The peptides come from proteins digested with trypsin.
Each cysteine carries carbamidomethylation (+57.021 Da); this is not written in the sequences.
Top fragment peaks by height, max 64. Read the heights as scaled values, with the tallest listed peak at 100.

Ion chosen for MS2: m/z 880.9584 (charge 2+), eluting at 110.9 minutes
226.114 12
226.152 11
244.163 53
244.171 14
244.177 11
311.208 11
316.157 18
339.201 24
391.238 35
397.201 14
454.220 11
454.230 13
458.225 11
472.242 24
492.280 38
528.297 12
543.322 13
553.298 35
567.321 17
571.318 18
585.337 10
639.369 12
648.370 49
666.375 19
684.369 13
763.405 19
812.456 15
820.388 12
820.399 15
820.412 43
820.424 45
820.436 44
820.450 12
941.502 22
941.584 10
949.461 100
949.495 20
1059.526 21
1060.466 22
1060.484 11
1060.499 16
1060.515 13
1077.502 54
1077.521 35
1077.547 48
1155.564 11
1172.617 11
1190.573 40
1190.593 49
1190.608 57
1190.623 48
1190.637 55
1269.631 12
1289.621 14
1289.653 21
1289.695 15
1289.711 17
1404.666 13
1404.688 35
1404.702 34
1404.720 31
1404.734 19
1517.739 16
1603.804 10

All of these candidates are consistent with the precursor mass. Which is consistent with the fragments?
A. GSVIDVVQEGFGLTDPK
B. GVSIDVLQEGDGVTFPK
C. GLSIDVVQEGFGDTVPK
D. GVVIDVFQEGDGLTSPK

Choose B, GVSIDVLQEGDGVTFPK. Totals of matched b and y ions: 7 for A, 17 for B, 8 for C and 2 for D.

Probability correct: 0.99
Peaks accounted for: 244.163 y2; 391.238 y3; 492.280 y4; 648.370 y6; 763.405 y7; 820.424 y8; 949.461 y9; 1077.521 y10; 1190.608 y11; 1289.653 y12; 1404.702 y13; 472.242 b5; 571.318 b6; 812.456 b8; 941.502 b9; 1269.631 b13; 1517.739 b15; 1059.526 y10-H2O; 1060.499 y10-NH3; 1172.617 y11-H2O; 226.114 b3-H2O; 339.201 b4-H2O; 454.230 b5-H2O; 553.298 b6-H2O; 666.375 b7-H2O